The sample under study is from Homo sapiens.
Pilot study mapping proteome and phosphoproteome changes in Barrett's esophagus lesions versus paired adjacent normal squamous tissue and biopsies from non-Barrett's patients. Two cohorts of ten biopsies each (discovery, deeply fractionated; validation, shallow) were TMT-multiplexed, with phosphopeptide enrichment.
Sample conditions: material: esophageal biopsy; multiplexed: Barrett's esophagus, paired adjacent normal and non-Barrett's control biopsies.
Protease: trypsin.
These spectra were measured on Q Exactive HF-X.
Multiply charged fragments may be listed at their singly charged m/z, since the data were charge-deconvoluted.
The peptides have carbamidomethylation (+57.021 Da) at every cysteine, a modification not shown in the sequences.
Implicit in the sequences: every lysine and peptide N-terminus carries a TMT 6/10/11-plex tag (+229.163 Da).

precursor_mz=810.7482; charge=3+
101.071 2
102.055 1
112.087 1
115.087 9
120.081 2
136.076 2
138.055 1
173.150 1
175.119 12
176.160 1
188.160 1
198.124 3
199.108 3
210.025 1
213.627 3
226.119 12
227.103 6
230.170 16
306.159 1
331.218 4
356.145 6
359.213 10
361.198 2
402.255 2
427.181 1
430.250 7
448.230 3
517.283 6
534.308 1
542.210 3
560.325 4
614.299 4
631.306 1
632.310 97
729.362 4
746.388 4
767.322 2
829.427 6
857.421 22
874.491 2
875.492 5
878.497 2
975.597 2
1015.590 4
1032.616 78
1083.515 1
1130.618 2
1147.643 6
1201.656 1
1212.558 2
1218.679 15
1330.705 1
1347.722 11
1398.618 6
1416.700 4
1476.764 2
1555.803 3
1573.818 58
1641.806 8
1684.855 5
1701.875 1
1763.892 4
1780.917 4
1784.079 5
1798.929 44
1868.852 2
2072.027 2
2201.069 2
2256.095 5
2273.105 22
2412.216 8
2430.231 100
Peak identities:
101.071	Imm-Q
102.055	Imm-E
112.087	Imm-R-NH3
175.119	y1
198.124	internal-PQ-CO
199.108	internal-PE-CO
226.119	internal-PQ
227.103	internal-PE
230.170	cleaved tag
331.218	a1
356.145	internal-PEE
359.213	b1
361.198	y2
402.255	a2
427.181	internal-PEEA
430.250	b2
448.230	y3
517.283	b3
542.210	internal-PEEAD
614.299	b4-H2O
632.310	b4
729.362	b5
829.427	a6
857.421	b6
975.597	y6
1015.590	y7-NH3
1032.616	y7
1083.515	b8
1130.618	y8-NH3
1147.643	y8
1201.656	y9-NH3
1212.558	b9
1218.679	y9
1330.705	y10-NH3
1347.722	y10
1398.618	b11
1476.764	y11
1555.803	y12-H2O
1573.818	y12
1684.855	y13-NH3
1701.875	y13
1780.917	y14-H2O
1798.929	y14
2072.027	y17
2430.231	p
Likeliest peptide: EASDPQPEEADGGLKSWR
How sure: 0.99
Alternative assignments: none
Backbone bonds with an ion: 15 of 17
Protein match: F-actin-capping protein subunit alpha-1 (CAPZA1, P52907)
Order not fixed by the main ion series: G13-K15